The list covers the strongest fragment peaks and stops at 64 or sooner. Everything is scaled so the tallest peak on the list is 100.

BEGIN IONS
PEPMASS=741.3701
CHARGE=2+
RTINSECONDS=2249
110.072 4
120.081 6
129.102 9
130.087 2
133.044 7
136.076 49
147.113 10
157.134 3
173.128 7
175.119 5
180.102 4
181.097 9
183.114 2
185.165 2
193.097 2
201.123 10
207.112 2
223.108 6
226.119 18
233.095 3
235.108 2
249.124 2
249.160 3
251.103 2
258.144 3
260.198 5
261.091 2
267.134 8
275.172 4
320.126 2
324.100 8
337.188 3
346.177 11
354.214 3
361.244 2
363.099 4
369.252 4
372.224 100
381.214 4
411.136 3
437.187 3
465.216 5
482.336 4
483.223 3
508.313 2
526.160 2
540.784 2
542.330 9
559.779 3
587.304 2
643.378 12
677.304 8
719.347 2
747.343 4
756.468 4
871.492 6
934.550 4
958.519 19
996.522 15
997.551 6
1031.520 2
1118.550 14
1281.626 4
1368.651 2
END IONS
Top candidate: LSYC[+57.0215]SDITGIPQK (99%)
PTMs: carbamidomethylation on C4
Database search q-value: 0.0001
From protein: KASH domain-containing protein (PSYICH_LOCUS12718, A0A9P0D983)
Organism: Psylliodes chrysocephalus
Neutral mass: 1480.726 Da
Labelled peaks:
129.10 → y1-H2O
130.09 → y1-NH3
133.04 → imm. C(cam)
136.08 → imm. Y
147.11 → y1
173.13 → a2
183.11 → b2-H2O
201.12 → b2
223.11 → internal-SY-CO
226.12 → internal-PQ
251.10 → internal-SY
258.14 → y2-NH3
275.17 → y2
324.10 → internal-YC[+57.0215]
346.18 → b3-H2O
354.21 → y3-H2O
363.10 → internal-C[+57.0215]SD
372.22 → y3
411.14 → internal-SYC[+57.0215]
526.16 → internal-YC[+57.0215]SD
542.33 → y5
559.78 → y10^2
643.38 → y6
756.47 → y7
871.49 → y8
958.52 → y9
1118.55 → y10
1281.63 → y11
1368.65 → y12

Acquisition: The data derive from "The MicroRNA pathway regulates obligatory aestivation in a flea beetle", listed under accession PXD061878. Species sampled: Psylliodes chrysocephalus. Conditions of this sample: material: whole body, adult females (pool of 4). The protein sample was treated with trypsin for digestion. Spectra were acquired by HCD fragmentation; the instrument was Q Exactive.